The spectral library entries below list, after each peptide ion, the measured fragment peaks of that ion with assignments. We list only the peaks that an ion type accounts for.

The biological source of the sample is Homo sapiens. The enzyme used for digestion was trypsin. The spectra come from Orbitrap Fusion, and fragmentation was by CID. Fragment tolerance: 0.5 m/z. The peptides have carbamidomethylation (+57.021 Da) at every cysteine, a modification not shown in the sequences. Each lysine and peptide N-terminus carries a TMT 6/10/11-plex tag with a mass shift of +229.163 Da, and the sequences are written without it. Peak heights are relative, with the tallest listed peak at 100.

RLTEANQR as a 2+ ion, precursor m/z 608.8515
{488.2, 100} y4+
{599.7, 84} precursor-H2O++
{729.5, 58} b4+
{831.5, 56} y7+
{582.4, 32} b3-H2O+
{1042.6, 30} b7+
{489.3, 26} y4+ M+1
{386.3, 24} b1+
{730.5, 22} b4+ M+1
{832.4, 22} y7+ M+1
{1014.6, 15} a7+
{712.4, 13} b4-NH3+
{1043.6, 13} b7+ M+1
{718.4, 10} y6+
Probability correct: 99%

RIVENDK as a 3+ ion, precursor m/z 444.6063
{478.9, 100} b6++
{376.3, 71} y1+
{438.7, 60} precursor-H2O+++
{364.3, 46} b4++
{605.4, 34} y3+
{421.4, 27} b5++
{491.3, 20} y2+
{386.5, 12} b1+
{377.2, 9} y1+ M+1
{492.2, 7} y2+ M+1
{710.5, 7} b4-NH3+
{717.4, 7} y4-NH3+
Probability correct: 85%